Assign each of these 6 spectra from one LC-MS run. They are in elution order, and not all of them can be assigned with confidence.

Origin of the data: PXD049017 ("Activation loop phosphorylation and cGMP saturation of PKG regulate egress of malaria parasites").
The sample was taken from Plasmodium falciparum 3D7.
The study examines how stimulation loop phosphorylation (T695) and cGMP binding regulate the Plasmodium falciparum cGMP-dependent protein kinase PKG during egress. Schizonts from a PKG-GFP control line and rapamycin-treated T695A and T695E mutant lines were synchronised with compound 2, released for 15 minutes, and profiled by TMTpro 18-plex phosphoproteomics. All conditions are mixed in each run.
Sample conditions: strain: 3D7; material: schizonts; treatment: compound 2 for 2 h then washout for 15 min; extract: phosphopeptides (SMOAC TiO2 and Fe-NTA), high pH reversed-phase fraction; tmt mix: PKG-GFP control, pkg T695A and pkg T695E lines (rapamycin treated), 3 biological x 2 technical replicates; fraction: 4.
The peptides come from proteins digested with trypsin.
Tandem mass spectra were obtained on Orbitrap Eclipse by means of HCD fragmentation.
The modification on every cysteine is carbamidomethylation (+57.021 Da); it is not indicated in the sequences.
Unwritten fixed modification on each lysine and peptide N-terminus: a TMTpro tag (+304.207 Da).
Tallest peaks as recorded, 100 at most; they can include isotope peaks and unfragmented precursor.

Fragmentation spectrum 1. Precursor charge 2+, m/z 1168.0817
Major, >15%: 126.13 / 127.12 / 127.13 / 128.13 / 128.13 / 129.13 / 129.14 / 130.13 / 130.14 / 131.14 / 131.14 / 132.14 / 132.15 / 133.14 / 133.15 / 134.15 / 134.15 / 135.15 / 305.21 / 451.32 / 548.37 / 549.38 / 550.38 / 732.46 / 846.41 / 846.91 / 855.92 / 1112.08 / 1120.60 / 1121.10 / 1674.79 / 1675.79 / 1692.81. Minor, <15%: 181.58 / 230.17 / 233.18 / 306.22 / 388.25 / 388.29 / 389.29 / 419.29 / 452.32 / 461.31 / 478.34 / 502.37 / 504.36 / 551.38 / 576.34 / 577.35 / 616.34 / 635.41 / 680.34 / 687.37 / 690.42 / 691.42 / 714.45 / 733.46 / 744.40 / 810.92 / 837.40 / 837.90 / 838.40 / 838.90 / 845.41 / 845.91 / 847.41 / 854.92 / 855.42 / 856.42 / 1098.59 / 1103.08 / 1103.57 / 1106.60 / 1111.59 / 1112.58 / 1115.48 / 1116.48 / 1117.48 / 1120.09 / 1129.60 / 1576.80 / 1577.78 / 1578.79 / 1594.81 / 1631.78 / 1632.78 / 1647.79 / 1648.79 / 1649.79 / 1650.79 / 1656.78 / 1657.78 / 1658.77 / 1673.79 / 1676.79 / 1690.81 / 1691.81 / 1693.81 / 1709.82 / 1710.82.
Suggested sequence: RDRSENS(ph)VENTDPK
Probability: 85%
Other candidates: RDRS(ph)ENSVENTDPK (confidence 10%)
Taxon: Plasmodium falciparum
Ion assignments (first sequence):
reporter	126.13
reporter	127.12
reporter	127.13
reporter	128.13
reporter	128.13
reporter	129.13
reporter	129.14
reporter	130.13
reporter	130.14
reporter	131.14
reporter	131.14
reporter	132.14
reporter	132.15
reporter	133.14
reporter	133.15
reporter	134.15
reporter	134.15
reporter	135.15
intact tag	305.21
intact tag 13C	306.22
y1	451.32
y1 13C	452.32
b1	461.31
y2	548.37
y2 13C	549.38
y2 13C2	550.38
y2 13C3	551.38
b2	576.34
b2 13C	577.35
b9-H3PO4++	680.34
b3-H2O	714.45
b3	732.46
b3 13C	733.46
b12-H3PO4++	845.41
y7	1106.60

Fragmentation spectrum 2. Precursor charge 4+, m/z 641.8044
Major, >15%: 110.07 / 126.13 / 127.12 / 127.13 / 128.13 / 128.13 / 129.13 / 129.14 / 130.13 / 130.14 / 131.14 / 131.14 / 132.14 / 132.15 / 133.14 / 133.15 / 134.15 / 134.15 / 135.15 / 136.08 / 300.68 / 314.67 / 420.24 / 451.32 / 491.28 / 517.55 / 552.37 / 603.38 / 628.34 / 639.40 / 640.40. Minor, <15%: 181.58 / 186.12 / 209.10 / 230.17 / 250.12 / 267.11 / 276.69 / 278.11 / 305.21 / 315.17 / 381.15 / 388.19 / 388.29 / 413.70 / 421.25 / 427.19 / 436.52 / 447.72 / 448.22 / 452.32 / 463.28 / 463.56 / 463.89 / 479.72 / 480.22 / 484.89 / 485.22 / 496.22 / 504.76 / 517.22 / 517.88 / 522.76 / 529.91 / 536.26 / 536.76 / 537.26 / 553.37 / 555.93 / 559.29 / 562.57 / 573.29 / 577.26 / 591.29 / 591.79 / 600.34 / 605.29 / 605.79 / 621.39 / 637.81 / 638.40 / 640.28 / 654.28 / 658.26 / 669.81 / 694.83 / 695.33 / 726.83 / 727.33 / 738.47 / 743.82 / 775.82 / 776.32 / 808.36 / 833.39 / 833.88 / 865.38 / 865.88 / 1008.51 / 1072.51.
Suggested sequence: DAHM(ox)NS(ph)LHENYNVSTK
Probability: 90%
Taxon: Plasmodium falciparum
Ion assignments:
imm(H)	110.07
reporter	126.13
reporter	127.12
reporter	127.13
reporter	128.13
reporter	128.13
reporter	129.13
reporter	129.14
reporter	130.13
reporter	130.14
reporter	131.14
reporter	131.14
reporter	132.14
reporter	132.15
reporter	133.14
reporter	133.15
reporter	134.15
reporter	134.15
reporter	135.15
imm(Y)	136.08
int(AH)	209.10
int(NY-CO)	250.12
int(HE)	267.11
y2++	276.69
int(NY)	278.11
intact tag	305.21
b3++	314.67
b3++ 13C	315.17
int(HEN)	381.15
b4++	388.19
b1	420.24
b1 13C	421.25
y1	451.32
y1 13C	452.32
a2	463.28
b6-H3PO4++	479.72
b2	491.28
b10+++	517.22
b7-H3PO4++	536.26
y2	552.37
y2 13C	553.37
a3	600.34
y3-H2O	621.39
b3	628.34
y3	639.40
y3 13C	640.40
y4	738.47

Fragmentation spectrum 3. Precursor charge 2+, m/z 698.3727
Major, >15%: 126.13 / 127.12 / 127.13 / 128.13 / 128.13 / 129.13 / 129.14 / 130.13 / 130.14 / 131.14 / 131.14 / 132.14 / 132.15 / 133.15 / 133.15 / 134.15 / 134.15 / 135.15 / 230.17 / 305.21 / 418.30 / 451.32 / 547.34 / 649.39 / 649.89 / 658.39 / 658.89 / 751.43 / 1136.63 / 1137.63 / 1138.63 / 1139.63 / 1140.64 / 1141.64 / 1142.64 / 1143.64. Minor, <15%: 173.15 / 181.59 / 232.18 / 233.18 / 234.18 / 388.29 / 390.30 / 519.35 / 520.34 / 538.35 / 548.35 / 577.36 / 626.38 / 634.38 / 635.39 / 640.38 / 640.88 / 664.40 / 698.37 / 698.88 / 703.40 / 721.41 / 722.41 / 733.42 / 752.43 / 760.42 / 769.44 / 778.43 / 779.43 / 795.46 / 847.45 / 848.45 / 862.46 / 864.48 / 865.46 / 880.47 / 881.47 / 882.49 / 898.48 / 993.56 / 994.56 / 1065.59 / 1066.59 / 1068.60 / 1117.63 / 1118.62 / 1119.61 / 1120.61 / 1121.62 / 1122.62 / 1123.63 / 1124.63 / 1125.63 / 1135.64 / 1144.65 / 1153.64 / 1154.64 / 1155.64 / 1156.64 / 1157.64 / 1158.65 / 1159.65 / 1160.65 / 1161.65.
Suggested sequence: LESSGS(ph)K
Probability: 90%
Other candidates: LESS(ph)GSK (confidence 5%)
Taxon: Plasmodium falciparum
Ion assignments (first sequence):
reporter	126.13
reporter	127.12
reporter	127.13
reporter	128.13
reporter	128.13
reporter	129.13
reporter	129.14
reporter	130.13
reporter	130.14
reporter	131.14
reporter	131.14
reporter	132.14
reporter	132.15
reporter	133.15
reporter	133.15
reporter	134.15
reporter	134.15
reporter	135.15
intact tag	305.21
a1	390.30
b1	418.30
y1	451.32
a2	519.35
y2-H3PO4	520.34
b2	547.34
b2 13C	548.35
y3-H3PO4	577.36
b3	634.38
precursor-H3PO4++	649.39
precursor-H3PO4++ 13C	649.89
y4-H3PO4	664.40
precursor++	698.37
precursor++ 13C	698.88
b4-H2O	703.40
b4	721.41
b4 13C	722.41
y5-H3PO4	751.43
y5-H3PO4 13C	752.43
b5-H2O	760.42
b5	778.43
b5 13C	779.43
b6-H3PO4	847.45
b6-H3PO4 13C	848.45
y6-H3PO4	880.47
y6-H3PO4 13C	881.47

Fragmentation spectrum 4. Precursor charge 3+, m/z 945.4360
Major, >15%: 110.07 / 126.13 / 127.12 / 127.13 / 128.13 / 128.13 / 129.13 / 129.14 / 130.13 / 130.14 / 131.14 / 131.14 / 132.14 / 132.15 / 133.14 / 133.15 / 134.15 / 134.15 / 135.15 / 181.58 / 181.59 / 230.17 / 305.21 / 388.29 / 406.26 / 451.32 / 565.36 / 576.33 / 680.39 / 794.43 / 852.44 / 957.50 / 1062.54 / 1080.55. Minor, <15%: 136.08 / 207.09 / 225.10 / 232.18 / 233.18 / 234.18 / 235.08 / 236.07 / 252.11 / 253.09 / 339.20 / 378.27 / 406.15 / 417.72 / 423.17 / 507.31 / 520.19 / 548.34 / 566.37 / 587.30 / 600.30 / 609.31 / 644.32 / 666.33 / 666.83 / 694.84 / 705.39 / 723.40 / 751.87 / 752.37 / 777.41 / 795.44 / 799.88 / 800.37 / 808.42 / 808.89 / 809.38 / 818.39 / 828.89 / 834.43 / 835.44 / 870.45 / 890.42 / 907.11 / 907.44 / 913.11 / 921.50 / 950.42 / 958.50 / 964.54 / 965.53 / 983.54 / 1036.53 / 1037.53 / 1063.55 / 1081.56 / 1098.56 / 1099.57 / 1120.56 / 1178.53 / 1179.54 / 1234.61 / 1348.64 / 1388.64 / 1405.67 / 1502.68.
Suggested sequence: TTS(ph)FELDHNGNNYYNDNK
Probability: 98%
Taxon: Plasmodium falciparum
Ion assignments:
imm(H)	110.07
reporter	126.13
reporter	127.12
reporter	127.13
reporter	128.13
reporter	128.13
reporter	129.13
reporter	129.14
reporter	130.13
reporter	130.14
reporter	131.14
reporter	131.14
reporter	132.14
reporter	132.15
reporter	133.14
reporter	133.15
reporter	134.15
reporter	134.15
reporter	135.15
imm(Y)	136.08
int(DH-CO)	225.10
int(HN)	252.11
int(DH)	253.09
intact tag	305.21
a1	378.27
b1	406.26
int(HNGN)	423.17
y1	451.32
b2	507.31
y2-NH3	548.34
y2	565.36
y2 13C	566.37
b3-H3PO4	576.33
b8-H3PO4++	609.31
b9-H3PO4++	666.33
b9-H3PO4++ 13C	666.83
y3	680.39
b10-H3PO4++	694.84
b4-H3PO4	723.40
b11-H3PO4++	751.87
b11-H3PO4++ 13C	752.37
y4-NH3	777.41
y4	794.43
y4 13C	795.44
b12-H3PO4++	808.89
b12-H3PO4++ 13C	809.38
y11++	828.89
b5-H3PO4	852.44
b13-H3PO4++	890.42
b5	950.42
y5	957.50
y5 13C	958.50
b6-H3PO4	965.53
b7-H3PO4	1080.55
b7-H3PO4 13C	1081.56
y6	1120.56
b7	1178.53
b7 13C	1179.54
y7	1234.61
y8	1348.64
y9-NH3	1388.64
y9	1405.67
y10-NH3	1502.68

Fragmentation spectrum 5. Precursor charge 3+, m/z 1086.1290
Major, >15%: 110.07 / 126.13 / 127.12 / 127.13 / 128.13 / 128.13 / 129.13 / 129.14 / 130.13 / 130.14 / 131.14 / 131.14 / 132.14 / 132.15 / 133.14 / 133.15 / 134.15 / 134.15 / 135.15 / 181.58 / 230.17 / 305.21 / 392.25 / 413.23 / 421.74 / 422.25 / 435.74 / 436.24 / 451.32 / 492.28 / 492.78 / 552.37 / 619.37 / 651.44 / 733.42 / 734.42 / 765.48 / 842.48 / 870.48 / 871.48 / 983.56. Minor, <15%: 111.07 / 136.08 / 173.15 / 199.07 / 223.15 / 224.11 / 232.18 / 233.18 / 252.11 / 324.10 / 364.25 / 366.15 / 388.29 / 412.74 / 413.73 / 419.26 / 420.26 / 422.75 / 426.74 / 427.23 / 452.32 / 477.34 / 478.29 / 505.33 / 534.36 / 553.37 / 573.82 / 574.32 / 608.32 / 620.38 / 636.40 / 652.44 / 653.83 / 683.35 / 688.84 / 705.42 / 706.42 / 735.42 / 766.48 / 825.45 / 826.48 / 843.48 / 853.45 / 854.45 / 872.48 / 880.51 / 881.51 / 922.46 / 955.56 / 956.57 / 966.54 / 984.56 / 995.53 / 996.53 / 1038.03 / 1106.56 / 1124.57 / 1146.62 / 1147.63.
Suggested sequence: SLNNHIYCSM(ox)S(ph)ES(ph)EEDDNVTK
Probability: 80%
Other candidates: SLNNHIYCS(ph)M(ox)SES(ph)EEDDNVTK (confidence 10%); SLNNHIYCS(ph)M(ox)S(ph)ESEEDDNVTK (confidence 5%)
Taxon: Plasmodium falciparum
Ion assignments (first sequence):
imm(H)	110.07
imm(H) 13C	111.07
reporter	126.13
reporter	127.12
reporter	127.13
reporter	128.13
reporter	128.13
reporter	129.13
reporter	129.14
reporter	130.13
reporter	130.14
reporter	131.14
reporter	131.14
reporter	132.14
reporter	132.15
reporter	133.14
reporter	133.15
reporter	134.15
reporter	134.15
reporter	135.15
imm(Y)	136.08
int(NH-CO)	224.11
int(NH)	252.11
intact tag	305.21
int(YC)	324.10
a1	364.25
int(NNH)	366.15
b1	392.25
b5-H2O++	426.74
b5-NH3++	427.23
b5++	435.74
b5++ 13C	436.24
y1	451.32
y1 13C	452.32
a2	477.34
b6++	492.28
b6++ 13C	492.78
b2	505.33
y2-H2O	534.36
y2	552.37
y2 13C	553.37
b7++	573.82
b7++ 13C	574.32
b3	619.37
b3 13C	620.38
y3	651.44
y3 13C	652.44
b8++	653.83
a4	705.42
a4 13C	706.42
b4	733.42
b4 13C	734.42
b4 13C2	735.42
y4	765.48
y4 13C	766.48
a5	842.48
a5 13C	843.48
b5-NH3	853.45
b5-NH3 13C	854.45
b5	870.48
b5 13C	871.48
b5 13C2	872.48
y5	880.51
y5 13C	881.51
a6	955.56
a6 13C	956.57
b6-NH3	966.54
b6	983.56
b6 13C	984.56
y6	995.53
y6 13C	996.53
y7-H2O	1106.56
y7	1124.57
b7	1146.62
b7 13C	1147.63

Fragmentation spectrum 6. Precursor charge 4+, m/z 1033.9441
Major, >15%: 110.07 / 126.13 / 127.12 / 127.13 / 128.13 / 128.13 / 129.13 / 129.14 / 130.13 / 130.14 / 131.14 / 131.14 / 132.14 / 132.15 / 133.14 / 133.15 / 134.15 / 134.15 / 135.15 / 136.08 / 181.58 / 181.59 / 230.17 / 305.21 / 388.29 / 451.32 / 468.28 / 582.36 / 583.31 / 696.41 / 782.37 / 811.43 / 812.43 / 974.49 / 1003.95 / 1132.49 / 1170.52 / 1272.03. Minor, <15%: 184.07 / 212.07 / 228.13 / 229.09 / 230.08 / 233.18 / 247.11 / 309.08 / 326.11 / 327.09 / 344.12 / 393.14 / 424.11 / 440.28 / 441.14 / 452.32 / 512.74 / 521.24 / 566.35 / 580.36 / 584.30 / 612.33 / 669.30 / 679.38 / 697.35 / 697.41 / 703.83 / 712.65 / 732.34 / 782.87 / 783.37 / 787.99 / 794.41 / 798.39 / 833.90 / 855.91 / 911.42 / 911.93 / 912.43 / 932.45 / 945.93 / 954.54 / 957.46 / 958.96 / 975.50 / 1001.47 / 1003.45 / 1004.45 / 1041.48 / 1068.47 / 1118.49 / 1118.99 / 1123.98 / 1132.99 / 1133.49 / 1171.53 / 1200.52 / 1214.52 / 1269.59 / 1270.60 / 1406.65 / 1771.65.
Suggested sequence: YDNTNEEVHGM(ox)FQS(ph)DEEYDNNNLYDNMK
Probability: 75%
Other candidates: YDNTNEEVHGM(ox)FQSDEEY(ph)DNNNLYDNMK (confidence 20%)
Ion assignments (first sequence):
imm(H)	110.07
reporter	126.13
reporter	127.12
reporter	127.13
reporter	128.13
reporter	128.13
reporter	129.13
reporter	129.14
reporter	130.13
reporter	130.14
reporter	131.14
reporter	131.14
reporter	132.14
reporter	132.15
reporter	133.14
reporter	133.15
reporter	134.15
reporter	134.15
reporter	135.15
imm(Y)	136.08
intact tag	305.21
int(DNN)	344.12
int(YDN)	393.14
a1	440.28
y1	451.32
y1 13C	452.32
b1	468.28
y2	582.36
b2	583.31
b2 13C	584.30
y3-NH3	679.38
y3	696.41
b3	697.35
y3 13C	697.41
b9++	703.83
b10++	732.34
y4-NH3	794.41
b4	798.39
y4	811.43
y4 13C	812.43
y5-NH3	957.46
y5	974.49
y5 13C	975.50
b6	1041.48
b7	1170.52
b7 13C	1171.53
b8	1269.59
b8 13C	1270.60
b9	1406.65